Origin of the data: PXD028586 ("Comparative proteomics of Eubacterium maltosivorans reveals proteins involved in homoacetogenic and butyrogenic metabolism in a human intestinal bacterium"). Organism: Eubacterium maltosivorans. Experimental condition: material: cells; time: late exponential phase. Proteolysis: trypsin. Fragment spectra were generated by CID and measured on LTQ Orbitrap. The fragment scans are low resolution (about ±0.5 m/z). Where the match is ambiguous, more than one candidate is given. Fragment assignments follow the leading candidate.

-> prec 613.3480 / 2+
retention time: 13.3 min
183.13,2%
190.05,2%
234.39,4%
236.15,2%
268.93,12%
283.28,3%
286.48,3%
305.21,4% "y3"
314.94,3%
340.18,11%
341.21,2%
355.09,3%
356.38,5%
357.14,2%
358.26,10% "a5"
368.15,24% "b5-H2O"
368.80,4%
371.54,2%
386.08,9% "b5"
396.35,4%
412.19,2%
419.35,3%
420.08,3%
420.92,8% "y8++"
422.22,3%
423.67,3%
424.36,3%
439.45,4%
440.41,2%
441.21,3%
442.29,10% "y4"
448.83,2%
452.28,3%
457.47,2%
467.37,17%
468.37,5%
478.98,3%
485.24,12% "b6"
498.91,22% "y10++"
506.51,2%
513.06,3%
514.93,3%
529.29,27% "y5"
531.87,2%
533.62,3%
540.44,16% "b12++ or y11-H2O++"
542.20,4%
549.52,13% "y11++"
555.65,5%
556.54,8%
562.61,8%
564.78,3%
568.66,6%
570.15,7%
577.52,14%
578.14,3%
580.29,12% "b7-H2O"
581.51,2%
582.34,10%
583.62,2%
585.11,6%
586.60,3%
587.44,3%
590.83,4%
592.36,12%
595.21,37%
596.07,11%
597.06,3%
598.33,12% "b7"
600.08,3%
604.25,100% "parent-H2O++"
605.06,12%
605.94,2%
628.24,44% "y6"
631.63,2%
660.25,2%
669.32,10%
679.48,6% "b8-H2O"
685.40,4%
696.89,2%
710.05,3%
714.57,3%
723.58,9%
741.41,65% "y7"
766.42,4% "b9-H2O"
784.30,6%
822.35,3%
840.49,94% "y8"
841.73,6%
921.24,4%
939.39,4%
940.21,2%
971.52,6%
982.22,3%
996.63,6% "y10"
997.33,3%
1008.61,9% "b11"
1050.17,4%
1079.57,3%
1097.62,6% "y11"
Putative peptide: AGTGVVIVSHSAK, probability 99%
Intensity explained: 57%; Backbone bonds with an ion: 9 of 12; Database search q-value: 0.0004